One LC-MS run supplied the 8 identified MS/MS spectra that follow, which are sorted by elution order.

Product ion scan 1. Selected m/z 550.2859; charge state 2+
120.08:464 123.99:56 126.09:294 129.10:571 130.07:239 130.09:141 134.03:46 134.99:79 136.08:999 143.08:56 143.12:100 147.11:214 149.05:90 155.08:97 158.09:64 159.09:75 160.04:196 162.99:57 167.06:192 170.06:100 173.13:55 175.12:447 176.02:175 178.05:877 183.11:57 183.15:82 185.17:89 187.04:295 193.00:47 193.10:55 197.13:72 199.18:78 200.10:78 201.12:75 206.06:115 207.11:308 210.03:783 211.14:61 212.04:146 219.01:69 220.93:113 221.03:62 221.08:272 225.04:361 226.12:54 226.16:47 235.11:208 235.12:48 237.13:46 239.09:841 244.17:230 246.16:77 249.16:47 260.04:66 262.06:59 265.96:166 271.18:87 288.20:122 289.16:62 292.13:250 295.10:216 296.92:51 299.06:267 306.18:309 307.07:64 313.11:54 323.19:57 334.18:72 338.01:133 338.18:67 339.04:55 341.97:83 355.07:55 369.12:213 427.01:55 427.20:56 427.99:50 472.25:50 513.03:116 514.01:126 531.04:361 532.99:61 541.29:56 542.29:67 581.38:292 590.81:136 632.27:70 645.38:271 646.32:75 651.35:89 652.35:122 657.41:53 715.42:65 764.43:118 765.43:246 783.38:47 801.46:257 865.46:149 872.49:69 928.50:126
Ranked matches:
1. YAGYPM(+15.99)LIR, 0.95
Identified fragments:
m/z 136.08: imm. Y
m/z 158.09: y1-NH3
m/z 175.12: y1
m/z 207.11: a2
m/z 235.11: b2
m/z 271.18: y2-NH3
m/z 288.20: y2
m/z 292.13: b3
m/z 323.19: y5^2+
m/z 581.38: y5-CH4SO
m/z 645.38: y5
m/z 801.46: y7-CH4SO
m/z 865.46: y7

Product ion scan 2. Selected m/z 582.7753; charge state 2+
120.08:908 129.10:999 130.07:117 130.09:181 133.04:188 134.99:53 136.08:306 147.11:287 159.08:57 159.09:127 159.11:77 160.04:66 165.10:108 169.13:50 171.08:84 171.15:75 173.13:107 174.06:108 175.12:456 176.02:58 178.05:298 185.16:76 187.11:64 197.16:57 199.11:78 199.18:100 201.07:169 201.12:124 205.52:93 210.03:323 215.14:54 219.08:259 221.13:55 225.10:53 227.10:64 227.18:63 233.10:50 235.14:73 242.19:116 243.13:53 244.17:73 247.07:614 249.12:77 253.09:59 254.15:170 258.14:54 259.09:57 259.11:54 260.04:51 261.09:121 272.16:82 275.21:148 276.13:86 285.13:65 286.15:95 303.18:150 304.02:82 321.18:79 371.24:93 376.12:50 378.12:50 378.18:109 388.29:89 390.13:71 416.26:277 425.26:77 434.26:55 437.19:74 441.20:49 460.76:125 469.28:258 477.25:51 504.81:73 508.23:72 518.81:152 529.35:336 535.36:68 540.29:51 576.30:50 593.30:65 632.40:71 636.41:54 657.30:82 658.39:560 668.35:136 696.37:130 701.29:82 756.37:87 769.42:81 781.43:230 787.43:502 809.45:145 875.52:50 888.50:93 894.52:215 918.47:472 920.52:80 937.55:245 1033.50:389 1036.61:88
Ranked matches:
1. MDMEEIIQR, 0.99
Identified fragments:
m/z 175.12: y1
m/z 219.08: a2
m/z 247.07: b2
m/z 286.15: y2-NH3
m/z 303.18: y2
m/z 376.12: internal DME
m/z 378.12: b3
m/z 390.13: internal MEE
m/z 416.26: y3
m/z 529.35: y4
m/z 658.39: y5
m/z 769.42: y6-H2O
m/z 787.43: y6
m/z 918.47: y7
m/z 1033.50: y8

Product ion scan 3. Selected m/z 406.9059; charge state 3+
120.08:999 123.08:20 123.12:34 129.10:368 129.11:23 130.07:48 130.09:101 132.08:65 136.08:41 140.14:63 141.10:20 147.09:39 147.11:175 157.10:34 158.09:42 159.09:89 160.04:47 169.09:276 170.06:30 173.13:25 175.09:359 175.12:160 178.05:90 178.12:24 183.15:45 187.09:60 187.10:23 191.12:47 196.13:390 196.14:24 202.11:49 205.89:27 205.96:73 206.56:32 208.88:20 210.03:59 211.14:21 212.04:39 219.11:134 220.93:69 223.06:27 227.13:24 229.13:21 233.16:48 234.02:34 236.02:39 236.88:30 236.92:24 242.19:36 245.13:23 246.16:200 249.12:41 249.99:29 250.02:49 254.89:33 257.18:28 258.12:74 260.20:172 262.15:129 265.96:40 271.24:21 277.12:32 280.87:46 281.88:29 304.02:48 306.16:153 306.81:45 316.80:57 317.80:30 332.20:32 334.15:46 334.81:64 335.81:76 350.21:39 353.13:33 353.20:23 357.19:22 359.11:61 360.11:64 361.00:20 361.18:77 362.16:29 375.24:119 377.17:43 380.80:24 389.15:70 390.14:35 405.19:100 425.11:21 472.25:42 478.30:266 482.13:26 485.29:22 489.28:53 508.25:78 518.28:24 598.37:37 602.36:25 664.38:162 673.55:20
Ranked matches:
1. KIWLGLFDAR, 0.95
Identified fragments:
m/z 120.08: imm. F
m/z 158.09: y1-NH3
m/z 159.09: imm. W
m/z 175.12: y1
m/z 229.13: y2-NH3
m/z 242.19: b2
m/z 246.16: y2
m/z 357.19: internal WLG
m/z 361.18: y3
m/z 508.25: y4
m/z 598.37: b5

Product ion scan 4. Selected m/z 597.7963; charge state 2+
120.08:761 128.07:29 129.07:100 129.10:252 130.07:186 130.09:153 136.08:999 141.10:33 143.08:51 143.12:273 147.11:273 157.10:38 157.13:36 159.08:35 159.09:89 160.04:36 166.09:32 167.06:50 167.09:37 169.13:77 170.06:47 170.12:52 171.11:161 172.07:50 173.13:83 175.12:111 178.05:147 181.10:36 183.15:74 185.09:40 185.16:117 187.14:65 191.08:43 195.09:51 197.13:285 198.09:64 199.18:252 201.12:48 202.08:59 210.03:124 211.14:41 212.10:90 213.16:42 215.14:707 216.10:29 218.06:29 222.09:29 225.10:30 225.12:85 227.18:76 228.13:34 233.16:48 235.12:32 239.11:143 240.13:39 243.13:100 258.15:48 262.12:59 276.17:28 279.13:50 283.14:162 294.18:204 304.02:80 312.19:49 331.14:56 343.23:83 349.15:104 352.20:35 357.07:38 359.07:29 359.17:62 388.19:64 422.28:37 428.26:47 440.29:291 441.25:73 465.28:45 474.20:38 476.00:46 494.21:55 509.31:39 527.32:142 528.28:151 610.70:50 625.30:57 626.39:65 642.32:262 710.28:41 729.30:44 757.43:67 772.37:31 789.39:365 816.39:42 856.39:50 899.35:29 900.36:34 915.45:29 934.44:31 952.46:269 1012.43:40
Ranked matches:
1. EIYFNSFFK, 0.99
Identified fragments:
m/z 120.08: imm. F
m/z 129.10: y1-H2O
m/z 130.09: y1-NH3
m/z 136.08: imm. Y
m/z 147.11: y1
m/z 202.08: internal NS
m/z 215.14: a2
m/z 225.12: b2-H2O
m/z 243.13: b2
m/z 262.12: internal FN
m/z 276.17: y2-H2O
m/z 294.18: y2
m/z 331.14: internal FNS-H2O
m/z 349.15: internal FNS
m/z 388.19: b3-H2O
m/z 441.25: y3
m/z 528.28: y4
m/z 625.30: y5-NH3
m/z 642.32: y5
m/z 772.37: y6-NH3
m/z 789.39: y6
m/z 934.44: y7-H2O
m/z 952.46: y7

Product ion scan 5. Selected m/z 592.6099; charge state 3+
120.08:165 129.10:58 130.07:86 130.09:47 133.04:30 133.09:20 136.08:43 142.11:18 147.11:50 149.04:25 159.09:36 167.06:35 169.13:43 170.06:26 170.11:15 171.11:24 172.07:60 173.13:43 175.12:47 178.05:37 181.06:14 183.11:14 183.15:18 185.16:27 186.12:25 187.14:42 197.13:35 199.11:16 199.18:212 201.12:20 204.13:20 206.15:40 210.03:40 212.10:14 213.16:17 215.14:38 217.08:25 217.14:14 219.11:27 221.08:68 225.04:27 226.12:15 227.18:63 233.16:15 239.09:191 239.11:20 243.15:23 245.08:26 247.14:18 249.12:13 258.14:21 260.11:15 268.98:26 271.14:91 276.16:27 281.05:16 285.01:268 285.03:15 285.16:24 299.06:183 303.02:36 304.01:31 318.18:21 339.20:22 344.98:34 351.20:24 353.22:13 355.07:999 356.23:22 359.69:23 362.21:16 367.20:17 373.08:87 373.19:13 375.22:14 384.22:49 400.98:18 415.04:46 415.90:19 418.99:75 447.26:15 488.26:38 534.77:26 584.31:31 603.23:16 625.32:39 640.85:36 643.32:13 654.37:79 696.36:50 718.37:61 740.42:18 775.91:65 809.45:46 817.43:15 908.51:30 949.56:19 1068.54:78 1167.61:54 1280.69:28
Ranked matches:
1. DESAEAC(+57.02)PVVPLWM(+15.99)R, 0.90
Identified fragments:
m/z 133.04: imm. C(cam)
m/z 159.09: imm. W
m/z 175.12: y1
m/z 217.08: a2
m/z 245.08: b2
m/z 359.69: y5^2+
m/z 603.23: b6
m/z 654.37: y5-CH4SO
m/z 718.37: y5
m/z 949.56: y8-CH4SO
Likely co-fragmented peptide: LLGNVLVC(+57.02)VLAHHFGK (3+, m/z 593.00): y1 147.11, y2 204.13, b2 227.18, y3 351.20, y4 488.26, y5 625.32, y6 696.36, y7 809.45, y8 908.51, y9 1068.54, y10 1167.61, y11 1280.69

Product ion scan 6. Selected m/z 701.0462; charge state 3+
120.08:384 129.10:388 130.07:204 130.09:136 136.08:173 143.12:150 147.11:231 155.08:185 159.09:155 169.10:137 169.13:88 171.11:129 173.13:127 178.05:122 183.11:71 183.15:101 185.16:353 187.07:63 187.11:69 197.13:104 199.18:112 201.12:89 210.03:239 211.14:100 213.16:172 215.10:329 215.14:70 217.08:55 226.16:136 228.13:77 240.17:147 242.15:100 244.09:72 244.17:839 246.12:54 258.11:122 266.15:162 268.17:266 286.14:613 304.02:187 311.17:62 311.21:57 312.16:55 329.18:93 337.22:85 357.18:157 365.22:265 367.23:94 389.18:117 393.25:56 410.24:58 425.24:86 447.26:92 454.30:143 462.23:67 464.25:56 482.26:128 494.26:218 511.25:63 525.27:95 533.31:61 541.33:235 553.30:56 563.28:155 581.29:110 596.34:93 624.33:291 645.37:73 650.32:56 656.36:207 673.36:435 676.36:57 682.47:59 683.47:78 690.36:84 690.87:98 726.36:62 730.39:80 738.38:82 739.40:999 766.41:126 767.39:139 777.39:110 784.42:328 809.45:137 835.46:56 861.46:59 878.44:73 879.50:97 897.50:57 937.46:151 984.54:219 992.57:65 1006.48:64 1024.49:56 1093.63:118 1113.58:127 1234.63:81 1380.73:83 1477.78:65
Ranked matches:
1. VDAAPGIPPAVESIQDSPLPK, 0.99
Identified fragments:
m/z 129.10: y1-H2O
m/z 130.09: y1-NH3
m/z 147.11: y1
m/z 187.11: a2
m/z 215.10: b2
m/z 226.16: y2-H2O
m/z 244.17: y2
m/z 258.11: internal DAA
m/z 266.15: internal PPA
m/z 268.17: internal PGI
m/z 286.14: b3
m/z 329.18: a4
m/z 357.18: b4
m/z 365.22: internal PGIP
m/z 454.30: y4
m/z 494.26: internal PPAVE
m/z 511.25: b6
m/z 533.31: internal PGIPPA
m/z 541.33: y5
m/z 581.29: internal PPAVES
m/z 596.34: a7
m/z 624.33: b7
m/z 656.36: y6
m/z 690.87: y13^2+
m/z 730.39: y14-H2O^2+
m/z 739.40: y14^2+
m/z 766.41: y7-H2O
m/z 767.39: y7-NH3
m/z 784.42: y7
m/z 879.50: y8-H2O
m/z 897.50: y8
m/z 984.54: y9
m/z 1113.58: y10
m/z 1380.73: y13
m/z 1477.78: y14

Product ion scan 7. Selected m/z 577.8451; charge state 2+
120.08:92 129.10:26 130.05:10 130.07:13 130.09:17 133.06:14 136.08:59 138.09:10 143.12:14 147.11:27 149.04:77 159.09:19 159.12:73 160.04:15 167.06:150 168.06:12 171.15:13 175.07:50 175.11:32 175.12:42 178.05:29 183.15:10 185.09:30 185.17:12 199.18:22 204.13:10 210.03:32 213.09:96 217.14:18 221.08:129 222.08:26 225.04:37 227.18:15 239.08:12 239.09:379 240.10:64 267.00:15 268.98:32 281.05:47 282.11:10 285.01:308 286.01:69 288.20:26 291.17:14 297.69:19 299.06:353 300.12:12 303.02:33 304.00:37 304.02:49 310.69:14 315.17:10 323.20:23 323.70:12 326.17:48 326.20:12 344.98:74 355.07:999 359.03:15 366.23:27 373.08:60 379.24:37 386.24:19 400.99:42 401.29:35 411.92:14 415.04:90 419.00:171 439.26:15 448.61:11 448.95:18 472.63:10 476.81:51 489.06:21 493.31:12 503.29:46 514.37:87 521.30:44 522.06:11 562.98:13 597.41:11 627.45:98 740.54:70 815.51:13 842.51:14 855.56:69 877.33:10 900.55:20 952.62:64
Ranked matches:
1. DSPDLLLLLR, 0.90
Identified fragments:
m/z 175.07: a2
m/z 175.12: y1
m/z 282.11: b3-H2O
m/z 288.20: y2
m/z 300.12: b3
m/z 401.29: y3
m/z 476.81: y8^2+
m/z 514.37: y4
m/z 627.45: y5
m/z 740.54: y6
m/z 855.56: y7
m/z 952.62: y8

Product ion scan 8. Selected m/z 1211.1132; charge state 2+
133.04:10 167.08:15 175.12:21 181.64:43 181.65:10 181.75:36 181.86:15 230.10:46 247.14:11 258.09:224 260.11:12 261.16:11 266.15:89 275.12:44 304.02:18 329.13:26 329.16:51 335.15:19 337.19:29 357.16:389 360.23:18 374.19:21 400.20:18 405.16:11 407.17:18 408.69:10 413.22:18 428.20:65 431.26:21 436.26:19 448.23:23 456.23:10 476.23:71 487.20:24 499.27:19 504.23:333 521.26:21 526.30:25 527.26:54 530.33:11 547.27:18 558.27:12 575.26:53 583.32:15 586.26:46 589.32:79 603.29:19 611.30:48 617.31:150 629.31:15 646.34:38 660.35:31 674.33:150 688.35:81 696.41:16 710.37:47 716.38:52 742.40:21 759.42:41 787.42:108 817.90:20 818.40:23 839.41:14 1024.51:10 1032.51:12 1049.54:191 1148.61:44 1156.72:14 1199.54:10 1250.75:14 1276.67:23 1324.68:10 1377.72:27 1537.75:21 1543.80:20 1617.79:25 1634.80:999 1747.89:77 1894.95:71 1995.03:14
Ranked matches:
1. VAPC(+57.02)VFIPC(+57.02)TQVPLEVYLC(+57.02)R, 0.99
Identified fragments:
m/z 133.04: imm. C(cam)
m/z 175.12: y1
m/z 230.10: internal PC(+57.02)-CO
m/z 247.14: internal VF
m/z 258.09: internal PC(+57.02)
m/z 260.11: internal C(+57.02)V
m/z 261.16: internal FI
m/z 329.13: internal APC(+57.02)
m/z 335.15: y2
m/z 357.16: internal PC(+57.02)V
m/z 360.23: internal VFI
m/z 400.20: a4
m/z 407.17: internal C(+57.02)VF
m/z 428.20: b4
m/z 448.23: y3
m/z 487.20: internal PC(+57.02)TQ
m/z 499.27: a5
m/z 504.23: internal PC(+57.02)VF
m/z 527.26: b5
m/z 586.26: internal PC(+57.02)TQV
m/z 611.30: y4
m/z 617.31: internal PC(+57.02)VFI
m/z 646.34: a6
m/z 674.33: b6
m/z 710.37: y5
m/z 759.42: a7
m/z 787.42: b7
m/z 817.90: y13^2+
m/z 818.40: y13^2+ 13C
m/z 839.41: y6
m/z 1032.51: y8-NH3
m/z 1049.54: y8
m/z 1148.61: y9
m/z 1276.67: y10
m/z 1377.72: y11
m/z 1537.75: y12
m/z 1617.79: y13-NH3
m/z 1634.80: y13
m/z 1747.89: y14
m/z 1894.95: y15

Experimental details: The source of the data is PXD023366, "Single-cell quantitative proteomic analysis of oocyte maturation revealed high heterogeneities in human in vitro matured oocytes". The sample material stems from Homo sapiens. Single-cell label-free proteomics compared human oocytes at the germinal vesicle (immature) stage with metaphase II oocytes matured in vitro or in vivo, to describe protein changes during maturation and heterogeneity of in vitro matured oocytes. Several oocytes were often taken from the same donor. The sample: material: oocyte (single cell); time: germinal vesicle stage; treatment: none (immature). Digestion of the proteins employed trypsin. Peptides were fragmented with HCD and the spectra were recorded on Q Exactive HF.